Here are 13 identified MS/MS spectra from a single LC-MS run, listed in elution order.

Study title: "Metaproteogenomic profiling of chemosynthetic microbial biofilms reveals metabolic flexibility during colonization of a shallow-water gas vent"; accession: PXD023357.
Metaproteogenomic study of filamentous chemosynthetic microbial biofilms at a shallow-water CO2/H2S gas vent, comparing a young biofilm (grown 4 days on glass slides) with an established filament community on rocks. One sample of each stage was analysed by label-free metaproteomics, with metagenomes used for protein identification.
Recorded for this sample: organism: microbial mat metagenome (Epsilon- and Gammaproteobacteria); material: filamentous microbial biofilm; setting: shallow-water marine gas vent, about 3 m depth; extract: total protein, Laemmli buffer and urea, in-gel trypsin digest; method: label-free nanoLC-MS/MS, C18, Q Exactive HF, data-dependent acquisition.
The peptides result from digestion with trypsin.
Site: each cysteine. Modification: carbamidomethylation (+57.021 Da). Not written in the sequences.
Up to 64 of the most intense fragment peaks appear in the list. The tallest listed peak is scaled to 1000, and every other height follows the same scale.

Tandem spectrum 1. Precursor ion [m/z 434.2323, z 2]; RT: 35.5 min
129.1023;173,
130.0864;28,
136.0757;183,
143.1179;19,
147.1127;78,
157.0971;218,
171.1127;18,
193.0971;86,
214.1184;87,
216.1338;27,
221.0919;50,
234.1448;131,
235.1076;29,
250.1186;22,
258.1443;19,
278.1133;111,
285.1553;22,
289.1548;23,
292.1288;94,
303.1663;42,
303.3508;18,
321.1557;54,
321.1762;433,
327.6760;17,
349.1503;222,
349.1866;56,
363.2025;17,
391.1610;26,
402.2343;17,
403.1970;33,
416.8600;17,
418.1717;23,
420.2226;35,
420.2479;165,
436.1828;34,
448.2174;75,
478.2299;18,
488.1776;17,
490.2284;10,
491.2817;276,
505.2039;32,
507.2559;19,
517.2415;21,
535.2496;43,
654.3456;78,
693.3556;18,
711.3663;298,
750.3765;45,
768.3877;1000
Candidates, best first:
- VGGYAVSSK - 0.99
PTMs: none
Bonds covered: 8 of 8
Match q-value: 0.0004
Annotation: 768.3877 [y8], 321.1762 [y3], 711.3663 [y7], 491.2817 [y5], 349.1503 [internal GGYA], 157.0971 [b2], 136.0757 [Y immonium], 129.1023 [a2], 420.2479 [y4], 234.1448 [y2], 278.1133 [internal GGY], 292.1288 [internal GYA], 214.1184 [b3], 193.0971 [internal GY-CO], 147.1127 [y1], 654.3456 [y6], 448.2174 [b5], 221.0919 [internal GY], 750.3765 [y8-H2O], 303.1663 [y3-H2O], 420.2226 [a5], 235.1076 [internal YA], 130.0864 [y1-NH3], 216.1338 [y2-H2O], 143.1179 [internal AV-CO], 258.1443 [internal AVS], 693.3556 [y7-H2O], 171.1127 [internal AV], 402.2343 [y4-H2O], 327.6760 [y6++]

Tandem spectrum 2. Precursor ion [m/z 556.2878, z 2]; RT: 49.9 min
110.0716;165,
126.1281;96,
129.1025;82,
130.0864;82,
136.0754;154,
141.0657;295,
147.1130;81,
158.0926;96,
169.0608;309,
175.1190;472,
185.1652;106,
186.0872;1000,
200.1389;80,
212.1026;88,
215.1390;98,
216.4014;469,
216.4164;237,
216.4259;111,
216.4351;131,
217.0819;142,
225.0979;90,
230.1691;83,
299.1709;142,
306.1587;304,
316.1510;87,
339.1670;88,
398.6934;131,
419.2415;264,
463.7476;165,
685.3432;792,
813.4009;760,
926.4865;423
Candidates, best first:
- ANLQEHLMR - 0.99
PTMs: none
Bonds covered: 6 of 8
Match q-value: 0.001
Annotation: 186.0872 [b2], 685.3432 [y5], 813.4009 [y6], 175.1190 [y1], 926.4865 [y7], 169.0608 [b2-NH3], 306.1587 [y2], 419.2415 [y3], 110.0716 [H immonium], 463.7476 [y7++], 299.1709 [b3], 398.6934 [y6-NH3++], 158.0926 [a2]

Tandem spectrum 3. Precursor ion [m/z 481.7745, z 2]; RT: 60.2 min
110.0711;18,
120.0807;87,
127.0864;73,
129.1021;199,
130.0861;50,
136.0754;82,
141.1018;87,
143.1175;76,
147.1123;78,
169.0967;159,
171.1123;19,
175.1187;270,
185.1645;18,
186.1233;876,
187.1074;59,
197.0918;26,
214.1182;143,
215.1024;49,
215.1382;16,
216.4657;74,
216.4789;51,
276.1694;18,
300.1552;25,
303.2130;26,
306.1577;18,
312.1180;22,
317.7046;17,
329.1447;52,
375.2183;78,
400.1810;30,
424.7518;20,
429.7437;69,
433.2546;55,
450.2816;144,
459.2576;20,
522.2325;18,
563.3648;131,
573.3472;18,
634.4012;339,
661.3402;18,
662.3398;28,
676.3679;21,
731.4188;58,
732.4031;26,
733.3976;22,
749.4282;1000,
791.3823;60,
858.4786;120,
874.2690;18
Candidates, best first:
- NVDAIFKR - 0.99
PTMs: none
Bonds covered: 7 of 7
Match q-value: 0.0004
Annotation: 749.4282 [y6], 186.1233 [a2], 634.4012 [y5], 175.1187 [y1], 450.2816 [y3], 214.1182 [b2], 563.3648 [y4], 120.0807 [F immonium], 375.2183 [y6++], 187.1074 [internal VD-CO], 731.4188 [y6-H2O], 433.2546 [y3-NH3], 329.1447 [b3], 215.1024 [internal VD], 400.1810 [b4], 732.4031 [y6-NH3], 197.0918 [b2-NH3], 303.2130 [y2], 300.1552 [internal DAI], 312.1180 [b3-NH3], 424.7518 [y7++], 276.1694 [internal FK], 317.7046 [y5++]

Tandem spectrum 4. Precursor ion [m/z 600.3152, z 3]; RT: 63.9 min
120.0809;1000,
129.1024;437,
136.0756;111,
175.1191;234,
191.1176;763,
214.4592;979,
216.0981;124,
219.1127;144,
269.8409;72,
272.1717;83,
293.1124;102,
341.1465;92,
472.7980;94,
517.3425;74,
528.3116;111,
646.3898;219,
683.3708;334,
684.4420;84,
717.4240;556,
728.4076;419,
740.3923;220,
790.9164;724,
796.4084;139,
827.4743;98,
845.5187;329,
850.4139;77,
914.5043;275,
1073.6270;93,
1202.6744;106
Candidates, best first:
- AFTNYEEVKAETIKR - 0.99
PTMs: none
Bonds covered: 11 of 14
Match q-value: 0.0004
Annotation: 120.0809 [F immonium], 191.1176 [a2], 790.9164 [y13++], 717.4240 [y6], 683.3708 [y11++], 845.5187 [y7], 175.1191 [y1], 740.3923 [y12++], 646.3898 [y5], 219.1127 [b2], 216.0981 [internal TN], 528.3116 [y9-H2O++], 136.0756 [Y immonium], 1202.6744 [y10], 293.1124 [internal YE], 472.7980 [y8++], 1073.6270 [y9], 517.3425 [y4]

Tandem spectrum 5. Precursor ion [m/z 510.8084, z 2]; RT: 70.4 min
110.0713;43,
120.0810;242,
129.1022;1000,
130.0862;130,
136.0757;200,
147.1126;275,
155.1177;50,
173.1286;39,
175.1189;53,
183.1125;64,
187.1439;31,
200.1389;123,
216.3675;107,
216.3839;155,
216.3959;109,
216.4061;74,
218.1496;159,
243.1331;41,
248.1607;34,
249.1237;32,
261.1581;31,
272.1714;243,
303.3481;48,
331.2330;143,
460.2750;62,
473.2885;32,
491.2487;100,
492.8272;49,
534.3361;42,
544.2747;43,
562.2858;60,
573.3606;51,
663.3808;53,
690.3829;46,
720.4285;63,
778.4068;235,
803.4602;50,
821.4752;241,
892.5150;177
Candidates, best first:
- KATFIELAK - 0.99
PTMs: none
Bonds covered: 8 of 8
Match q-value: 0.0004
Annotation: 129.1022 [y1-H2O], 147.1126 [y1], 272.1714 [b5-H2O++], 120.0810 [F immonium], 821.4752 [y7], 892.5150 [y8], 218.1496 [y2], 331.2330 [y3], 130.0862 [y1-NH3], 200.1389 [b2], 491.2487 [internal TFIE], 183.1125 [b2-NH3], 720.4285 [y6], 460.2750 [y4], 573.3606 [y5], 803.4602 [b7], 690.3829 [b6], 243.1331 [internal IE], 249.1237 [internal TF], 261.1581 [internal FI]

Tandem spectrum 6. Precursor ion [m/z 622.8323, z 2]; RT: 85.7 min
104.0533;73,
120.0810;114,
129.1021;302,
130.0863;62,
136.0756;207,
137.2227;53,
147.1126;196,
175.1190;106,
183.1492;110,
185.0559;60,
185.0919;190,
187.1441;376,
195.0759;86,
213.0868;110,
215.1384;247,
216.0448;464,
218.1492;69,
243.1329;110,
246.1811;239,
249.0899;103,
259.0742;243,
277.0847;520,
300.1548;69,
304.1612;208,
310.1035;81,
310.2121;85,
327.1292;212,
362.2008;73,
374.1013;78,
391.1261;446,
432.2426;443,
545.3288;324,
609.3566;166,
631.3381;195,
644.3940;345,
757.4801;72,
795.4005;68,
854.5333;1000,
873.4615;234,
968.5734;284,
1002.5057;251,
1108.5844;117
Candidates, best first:
- M(ox)ENPIVIGEVK - 0.99
PTMs: oxidation on M1
Bonds covered: 8 of 10
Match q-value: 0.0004
Annotation: 854.5333 [y8], 277.0847 [b2], 391.1261 [b3], 432.2426 [y4], 644.3940 [y6], 545.3288 [y5], 129.1021 [y1-H2O], 968.5734 [y9], 259.0742 [b2-H2O], 246.1811 [y2], 327.1292 [b3-CH4SO], 147.1126 [y1], 609.3566 [internal PIVIGE], 213.0868 [b2-CH4SO], 249.0899 [a2], 310.2121 [internal PIV], 374.1013 [b3-NH3], 104.0533 [M immonium], 757.4801 [y7], 300.1548 [internal IGE], 795.4005 [b7-H2O], 130.0863 [y1-NH3]

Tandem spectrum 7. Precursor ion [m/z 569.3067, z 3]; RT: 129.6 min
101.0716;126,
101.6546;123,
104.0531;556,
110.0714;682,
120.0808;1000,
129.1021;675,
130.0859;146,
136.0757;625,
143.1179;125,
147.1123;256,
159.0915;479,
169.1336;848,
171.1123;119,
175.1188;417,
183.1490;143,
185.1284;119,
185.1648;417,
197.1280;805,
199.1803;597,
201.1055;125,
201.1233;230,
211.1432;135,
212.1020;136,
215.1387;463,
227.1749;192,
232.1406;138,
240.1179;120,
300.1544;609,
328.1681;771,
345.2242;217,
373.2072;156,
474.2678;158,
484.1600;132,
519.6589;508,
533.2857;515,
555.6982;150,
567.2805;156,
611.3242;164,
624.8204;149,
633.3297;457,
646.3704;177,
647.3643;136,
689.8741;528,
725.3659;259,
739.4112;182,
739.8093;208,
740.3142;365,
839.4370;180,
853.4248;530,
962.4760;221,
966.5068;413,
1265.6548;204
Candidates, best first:
- MPVIGELIQNHELGR - 0.99
PTMs: none
Bonds covered: 11 of 14
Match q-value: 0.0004
Annotation: 328.1681 [b3], 110.0714 [H immonium], 300.1544 [internal IGE], 104.0531 [M immonium], 853.4248 [y7], 689.8741 [y12++], 633.3297 [y11++], 175.1188 [y1], 966.5068 [y8], 725.3659 [y6], 345.2242 [y3], 1265.6548 [y11], 739.4112 [y13++], 611.3242 [y5], 474.2678 [y4], 624.8204 [y11-NH3++], 232.1406 [y2], 101.0716 [Q immonium], 201.1055 [a2]

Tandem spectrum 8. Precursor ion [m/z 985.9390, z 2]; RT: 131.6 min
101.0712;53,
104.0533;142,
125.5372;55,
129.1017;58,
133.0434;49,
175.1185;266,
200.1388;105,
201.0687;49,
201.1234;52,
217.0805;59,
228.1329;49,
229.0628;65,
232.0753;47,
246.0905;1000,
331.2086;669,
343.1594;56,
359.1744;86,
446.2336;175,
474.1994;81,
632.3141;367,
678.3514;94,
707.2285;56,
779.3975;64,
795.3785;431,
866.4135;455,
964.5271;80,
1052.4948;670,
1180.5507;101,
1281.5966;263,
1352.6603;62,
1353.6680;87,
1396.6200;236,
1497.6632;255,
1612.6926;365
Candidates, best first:
- MNIDTDTQWAYWDGVR - 0.99
PTMs: none
Bonds covered: 13 of 15
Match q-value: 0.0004
Annotation: 246.0905 [b2], 1052.4948 [y8], 331.2086 [y3], 866.4135 [y7], 795.3785 [y6], 632.3141 [y5], 1612.6926 [y13], 175.1185 [y1], 1281.5966 [y10], 1497.6632 [y12], 1396.6200 [y11], 446.2336 [y4], 104.0533 [M immonium], 200.1388 [internal NI-CO], 1180.5507 [y9], 359.1744 [b3], 474.1994 [b4], 229.0628 [b2-NH3], 217.0805 [internal DT], 343.1594 [internal NID], 101.0712 [Q immonium], 228.1329 [internal NI]

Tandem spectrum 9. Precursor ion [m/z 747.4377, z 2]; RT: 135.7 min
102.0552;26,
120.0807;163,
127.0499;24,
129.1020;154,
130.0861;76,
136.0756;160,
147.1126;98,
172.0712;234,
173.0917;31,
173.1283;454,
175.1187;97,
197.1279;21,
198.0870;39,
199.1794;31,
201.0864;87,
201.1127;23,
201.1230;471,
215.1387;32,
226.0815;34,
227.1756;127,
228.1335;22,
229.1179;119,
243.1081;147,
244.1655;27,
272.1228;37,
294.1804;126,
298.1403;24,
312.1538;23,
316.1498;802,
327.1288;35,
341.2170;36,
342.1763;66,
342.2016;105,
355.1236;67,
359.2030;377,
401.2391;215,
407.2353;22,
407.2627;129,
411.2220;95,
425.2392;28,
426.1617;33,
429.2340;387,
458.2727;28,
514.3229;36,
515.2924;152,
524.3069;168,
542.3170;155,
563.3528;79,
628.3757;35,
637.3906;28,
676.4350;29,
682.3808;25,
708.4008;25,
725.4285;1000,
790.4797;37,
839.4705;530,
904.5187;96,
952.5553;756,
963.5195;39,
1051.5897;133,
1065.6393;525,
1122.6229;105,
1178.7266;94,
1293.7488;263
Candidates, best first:
- TVDIILNPLGVPSR - 0.99
PTMs: none
Bonds covered: 11 of 13
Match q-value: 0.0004
Annotation: 725.4285 [y7], 316.1498 [b3], 952.5553 [y9], 839.4705 [y8], 1065.6393 [y10], 201.1230 [b2], 173.1283 [a2], 429.2340 [b4], 359.2030 [y3], 1293.7488 [y12], 401.2391 [a4], 524.3069 [b5-H2O], 542.3170 [b5], 515.2924 [y5], 227.1756 [internal II], 229.1179 [internal DI], 342.2016 [internal DII], 175.1187 [y1], 411.2220 [b4-H2O], 1178.7266 [y11], 342.1763 [y3-NH3], 341.2170 [internal ILN], 514.3229 [a5], 628.3757 [y6], 199.1794 [internal II-CO], 458.2727 [y4], 637.3906 [b6-H2O], 708.4008 [y7-NH3], 298.1403 [b3-H2O], 228.1335 [internal LN], 197.1279 [internal VP]
Apparently also in the isolation window: GNAEAFNNLGVLFK (2+, m/z 747.39): 147.1126 [y1], 172.0712 [b2], 243.1081 [b3], 294.1804 [y2], 407.2627 [y3], 563.3528 [y5], 676.4350 [y6], 790.4797 [y7], 904.5187 [y8], 1051.5897 [y9], 1122.6229 [y10]

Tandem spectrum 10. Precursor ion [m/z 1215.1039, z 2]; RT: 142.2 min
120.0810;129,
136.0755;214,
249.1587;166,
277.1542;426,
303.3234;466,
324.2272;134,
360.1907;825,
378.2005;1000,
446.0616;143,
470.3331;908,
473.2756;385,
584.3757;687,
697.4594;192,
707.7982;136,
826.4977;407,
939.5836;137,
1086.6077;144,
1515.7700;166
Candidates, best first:
- LYTLYMENDAEM(ox)IEINPLIK - 0.90
PTMs: oxidation on M12
Bonds covered: 8 of 19
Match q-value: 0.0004
Annotation: 378.2005 [b3], 470.3331 [y4], 360.1907 [b3-H2O], 584.3757 [y5], 277.1542 [b2], 826.4977 [y7], 473.2756 [b4-H2O], 136.0755 [Y immonium], 697.4594 [y6], 249.1587 [a2], 1515.7700 [y13], 939.5836 [y8], 324.2272 [internal PLI]

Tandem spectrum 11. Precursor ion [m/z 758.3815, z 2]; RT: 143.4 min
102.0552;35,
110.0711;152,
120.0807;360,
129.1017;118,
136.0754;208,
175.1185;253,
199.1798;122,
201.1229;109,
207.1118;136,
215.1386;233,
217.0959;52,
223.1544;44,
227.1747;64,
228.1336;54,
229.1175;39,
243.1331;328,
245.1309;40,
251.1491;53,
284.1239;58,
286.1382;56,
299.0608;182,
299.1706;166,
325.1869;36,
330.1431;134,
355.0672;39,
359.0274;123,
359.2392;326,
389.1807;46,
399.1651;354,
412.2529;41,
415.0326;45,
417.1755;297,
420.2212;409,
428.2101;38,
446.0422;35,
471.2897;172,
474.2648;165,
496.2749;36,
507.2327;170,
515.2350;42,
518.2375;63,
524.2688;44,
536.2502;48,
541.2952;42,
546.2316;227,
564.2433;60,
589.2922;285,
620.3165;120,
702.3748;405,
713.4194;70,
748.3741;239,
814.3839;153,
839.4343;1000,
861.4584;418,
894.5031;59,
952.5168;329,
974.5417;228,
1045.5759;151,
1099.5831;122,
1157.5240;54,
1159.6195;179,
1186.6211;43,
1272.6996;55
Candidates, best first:
- (pyro)-QAFSFIHIDDLAR - 0.99
PTMs: cyclisation to pyroglutamate on the N-terminus
Bonds covered: 9 of 12
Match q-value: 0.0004
Annotation: 839.4343 [y7], 420.2212 [y7++], 702.3748 [y6], 120.0807 [F immonium], 399.1651 [b4-H2O], 952.5168 [y8], 359.2392 [y3], 417.1755 [b4], 589.2922 [y5], 175.1185 [y1], 546.2316 [b5-H2O], 474.2648 [y4], 814.3839 [b7], 110.0711 [H immonium], 330.1431 [b3], 1099.5831 [y9], 201.1229 [internal ID-CO], 564.2433 [b5], 1157.5240 [b10], 251.1491 [internal IH], 536.2502 [a5], 389.1807 [a4], 223.1544 [internal IH-CO], 1186.6211 [y10], 541.2952 [y9-H2O++], 229.1175 [internal ID]

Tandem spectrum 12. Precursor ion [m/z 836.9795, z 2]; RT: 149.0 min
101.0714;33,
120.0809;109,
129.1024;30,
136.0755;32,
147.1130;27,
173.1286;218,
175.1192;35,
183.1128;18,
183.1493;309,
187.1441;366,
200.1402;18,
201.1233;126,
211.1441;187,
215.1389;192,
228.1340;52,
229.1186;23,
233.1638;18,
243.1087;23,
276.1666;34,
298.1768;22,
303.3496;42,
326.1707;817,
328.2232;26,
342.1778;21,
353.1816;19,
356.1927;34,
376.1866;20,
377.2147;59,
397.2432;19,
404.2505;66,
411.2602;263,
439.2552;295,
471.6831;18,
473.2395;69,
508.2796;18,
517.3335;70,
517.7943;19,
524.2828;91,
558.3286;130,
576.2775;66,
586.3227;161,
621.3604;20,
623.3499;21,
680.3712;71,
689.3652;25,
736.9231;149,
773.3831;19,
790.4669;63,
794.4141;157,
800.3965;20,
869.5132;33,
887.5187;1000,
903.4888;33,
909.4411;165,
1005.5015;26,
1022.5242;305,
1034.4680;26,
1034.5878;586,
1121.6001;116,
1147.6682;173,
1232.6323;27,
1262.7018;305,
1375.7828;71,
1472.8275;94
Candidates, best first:
- TVPLDIFPSSVIGSLK - 0.99
PTMs: none
Bonds covered: 10 of 15
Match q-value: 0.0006
Annotation: 887.5187 [y9], 326.1707 [internal PLD], 1034.5878 [y10], 183.1493 [internal PL-CO], 1262.7018 [y12], 439.2552 [internal PLDI], 411.2602 [b4], 173.1286 [a2], 211.1441 [internal PL], 1147.6682 [y11], 586.3227 [internal PLDIF], 736.9231 [y14++], 201.1233 [b2], 120.0809 [F immonium], 1472.8275 [y14], 1375.7828 [y13], 517.3335 [y5], 473.2395 [internal DIFP], 404.2505 [y4], 790.4669 [y8], 869.5132 [y9-H2O], 129.1024 [y1-H2O], 147.1130 [y1], 229.1186 [internal LD], 298.1768 [b3], 621.3604 [b6-H2O], 376.1866 [internal DIF], 517.7943 [y10++], 508.2796 [b5-H2O], 183.1128 [b2-H2O]

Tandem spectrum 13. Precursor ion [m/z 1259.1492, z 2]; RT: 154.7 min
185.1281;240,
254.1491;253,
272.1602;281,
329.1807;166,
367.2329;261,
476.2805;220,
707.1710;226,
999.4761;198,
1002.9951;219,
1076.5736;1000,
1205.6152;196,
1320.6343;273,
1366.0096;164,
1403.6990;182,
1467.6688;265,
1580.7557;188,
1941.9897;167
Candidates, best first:
- ALSINPEVLLM(ox)DEPFGALDSLTR - 0.90
PTMs: oxidation on M11
Bonds covered: 8 of 22
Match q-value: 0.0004
Annotation: 1076.5736 [y10], 272.1602 [b3], 1320.6343 [y12], 1467.6688 [y13], 367.2329 [b4-H2O], 254.1491 [b3-H2O], 185.1281 [b2], 476.2805 [y4], 1205.6152 [y11], 1580.7557 [y14]